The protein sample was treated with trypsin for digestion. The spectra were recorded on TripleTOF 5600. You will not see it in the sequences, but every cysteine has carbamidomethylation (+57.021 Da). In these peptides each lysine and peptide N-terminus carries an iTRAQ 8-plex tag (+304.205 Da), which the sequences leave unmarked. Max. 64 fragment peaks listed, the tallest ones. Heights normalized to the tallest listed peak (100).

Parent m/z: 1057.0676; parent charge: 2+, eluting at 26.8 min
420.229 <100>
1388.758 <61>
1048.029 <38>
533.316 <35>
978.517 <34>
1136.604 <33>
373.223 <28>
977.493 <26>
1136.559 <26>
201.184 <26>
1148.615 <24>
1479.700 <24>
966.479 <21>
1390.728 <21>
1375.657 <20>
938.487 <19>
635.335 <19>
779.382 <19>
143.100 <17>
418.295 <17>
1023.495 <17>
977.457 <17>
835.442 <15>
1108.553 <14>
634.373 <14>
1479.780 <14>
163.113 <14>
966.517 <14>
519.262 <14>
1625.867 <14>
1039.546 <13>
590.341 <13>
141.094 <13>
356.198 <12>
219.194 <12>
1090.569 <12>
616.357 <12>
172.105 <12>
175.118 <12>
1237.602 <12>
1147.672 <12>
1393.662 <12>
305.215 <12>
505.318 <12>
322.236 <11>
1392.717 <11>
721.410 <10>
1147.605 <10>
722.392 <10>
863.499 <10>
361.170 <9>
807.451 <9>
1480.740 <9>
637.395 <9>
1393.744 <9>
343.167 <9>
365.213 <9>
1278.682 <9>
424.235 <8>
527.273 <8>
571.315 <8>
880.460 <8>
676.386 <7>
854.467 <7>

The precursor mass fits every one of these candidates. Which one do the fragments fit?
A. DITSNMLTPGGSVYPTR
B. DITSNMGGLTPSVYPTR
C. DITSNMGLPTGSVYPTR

Select C (DITSNMGLPTGSVYPTR). The number of matched b and y ions is 11 for A, 13 for B and 16 for C.

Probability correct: 99%
Fragment assignments: [(175.118, "y1"), (356.198, "y3-NH3"), (373.223, "y3"), (519.262, "y4-NH3"), (533.316, "b2"), (616.357, "b3-H2O"), (634.373, "b3"), (721.410, "b4"), (722.392, "y6"), (807.451, "a5"), (835.442, "b5"), (880.460, "y8"), (938.487, "a6"), (966.479, "b6"), (977.493, "y9"), (1023.495, "b7"), (1048.029, "precursor-H2O 2+"), (1090.569, "y10"), (1136.604, "b8"), (1147.605, "y11"), (1375.657, "y13-NH3"), (1392.717, "y13"), (1479.700, "y14")]